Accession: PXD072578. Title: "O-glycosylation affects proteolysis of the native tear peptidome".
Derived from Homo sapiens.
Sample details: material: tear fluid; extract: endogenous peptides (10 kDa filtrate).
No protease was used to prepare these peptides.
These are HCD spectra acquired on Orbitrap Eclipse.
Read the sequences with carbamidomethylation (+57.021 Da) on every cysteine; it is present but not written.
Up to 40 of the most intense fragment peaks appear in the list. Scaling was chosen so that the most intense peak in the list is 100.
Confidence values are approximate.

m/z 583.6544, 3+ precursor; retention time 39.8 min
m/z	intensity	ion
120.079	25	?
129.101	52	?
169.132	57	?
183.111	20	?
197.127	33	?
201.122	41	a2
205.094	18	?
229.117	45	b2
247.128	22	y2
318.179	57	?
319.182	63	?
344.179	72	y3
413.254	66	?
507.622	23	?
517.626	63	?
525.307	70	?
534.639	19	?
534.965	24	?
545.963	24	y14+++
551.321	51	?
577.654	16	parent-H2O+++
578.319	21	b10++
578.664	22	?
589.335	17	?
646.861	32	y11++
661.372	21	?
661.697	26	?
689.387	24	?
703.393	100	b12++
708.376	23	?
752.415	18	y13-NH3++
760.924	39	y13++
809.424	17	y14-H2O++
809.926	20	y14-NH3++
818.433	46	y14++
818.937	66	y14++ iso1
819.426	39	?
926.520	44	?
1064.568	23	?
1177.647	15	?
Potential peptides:
1. IDIDKTKVQNIHPVE (confidence 99%)
Chemical formula: C77H129N21O25
Precursor error: -3.1 ppm
Bonds covered: 6 of 14
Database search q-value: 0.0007
Organism: Homo sapiens
Residues the ladder does not order: I3-D4, K5-N10, I11-H12, V14-E15